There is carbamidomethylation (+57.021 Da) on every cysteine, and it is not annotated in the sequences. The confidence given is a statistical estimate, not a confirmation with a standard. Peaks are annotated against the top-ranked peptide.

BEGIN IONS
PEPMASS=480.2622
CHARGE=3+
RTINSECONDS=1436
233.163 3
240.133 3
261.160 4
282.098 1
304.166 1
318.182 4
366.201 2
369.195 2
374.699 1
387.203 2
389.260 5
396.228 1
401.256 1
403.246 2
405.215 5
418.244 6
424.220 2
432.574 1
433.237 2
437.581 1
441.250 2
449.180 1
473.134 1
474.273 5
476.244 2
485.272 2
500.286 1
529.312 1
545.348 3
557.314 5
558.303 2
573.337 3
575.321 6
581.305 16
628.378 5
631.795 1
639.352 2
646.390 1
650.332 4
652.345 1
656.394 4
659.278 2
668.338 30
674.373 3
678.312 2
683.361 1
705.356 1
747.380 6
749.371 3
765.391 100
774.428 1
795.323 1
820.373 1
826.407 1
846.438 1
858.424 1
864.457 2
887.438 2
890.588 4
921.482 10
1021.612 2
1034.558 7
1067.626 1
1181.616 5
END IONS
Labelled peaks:
418.244 y3
581.305 y4
668.338 y5
765.391 y6
864.457 y7
921.482 y8
1034.558 y9
405.215 b3
575.321 b5
650.332 y5-H2O
747.380 y6-H2O
424.220 y7-NH3++
240.133 b2-H2O
387.203 b3-H2O
500.286 b4-H2O
557.314 b5-H2O
261.160 internal FL
318.182 internal FLG
Best hit: EKFLGVPSYKDR, near certain
PTMs: none | Error: +2.2 ppm | Cleavages seen: 7 of 11 | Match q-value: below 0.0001 | Measured neutral mass: 1437.765 Da | Residues whose order the peaks leave open: E1-F3, K10-R12

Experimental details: The origin of the sample is Flavobacterium johnsoniae. The proteins underwent trypsin digestion. The mass spectrometer used for acquisition was timsTOF Pro.